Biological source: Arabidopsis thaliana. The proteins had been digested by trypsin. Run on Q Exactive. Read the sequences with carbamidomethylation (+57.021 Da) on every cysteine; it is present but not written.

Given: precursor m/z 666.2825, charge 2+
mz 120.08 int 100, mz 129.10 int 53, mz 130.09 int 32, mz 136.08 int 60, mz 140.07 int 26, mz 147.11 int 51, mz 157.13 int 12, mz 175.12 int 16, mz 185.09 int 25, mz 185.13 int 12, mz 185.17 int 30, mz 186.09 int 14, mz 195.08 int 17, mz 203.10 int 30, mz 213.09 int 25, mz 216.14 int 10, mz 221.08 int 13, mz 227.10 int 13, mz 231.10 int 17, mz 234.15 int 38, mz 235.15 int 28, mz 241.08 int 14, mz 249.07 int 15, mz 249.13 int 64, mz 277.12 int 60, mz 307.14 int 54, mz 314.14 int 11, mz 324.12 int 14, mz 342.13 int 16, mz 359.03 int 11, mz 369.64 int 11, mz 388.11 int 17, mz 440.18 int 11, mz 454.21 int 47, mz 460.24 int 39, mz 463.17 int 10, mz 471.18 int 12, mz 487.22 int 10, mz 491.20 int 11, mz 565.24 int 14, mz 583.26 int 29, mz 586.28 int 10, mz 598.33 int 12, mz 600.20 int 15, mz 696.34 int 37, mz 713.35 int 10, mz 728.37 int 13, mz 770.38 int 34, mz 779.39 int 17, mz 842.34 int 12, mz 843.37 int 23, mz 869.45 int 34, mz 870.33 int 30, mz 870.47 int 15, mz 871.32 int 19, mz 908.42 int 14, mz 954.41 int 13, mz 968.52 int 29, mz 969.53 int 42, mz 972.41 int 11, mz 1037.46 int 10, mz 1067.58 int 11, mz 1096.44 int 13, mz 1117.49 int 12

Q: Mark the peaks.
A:
ion	m/z
y1 +K	147.11
y2 +C	307.14
y3 +F	454.21
y4 +E	583.26
y5 +L	696.34
y6 +M(ox)	843.37
y7 +E	972.41
b2 +ET	231.10
y1-H2O	129.10
y1-NH3	130.09
y4-H2O	565.24
y7-CH4SO	908.42
y7-H2O	954.41
y8-CH4SO	1037.46
b2-H2O	213.09
b3-H2O	342.13
b4-H2O	471.18
a2	203.10
F immonium	120.08

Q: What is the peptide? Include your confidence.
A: ETEEM(ox)LEFCK
Certainty: 0.99

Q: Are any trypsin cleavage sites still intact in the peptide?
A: None were missed.

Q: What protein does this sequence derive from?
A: Cinnamyl alcohol dehydrogenase 5 (CAD5, O49482), residues 305 to 314.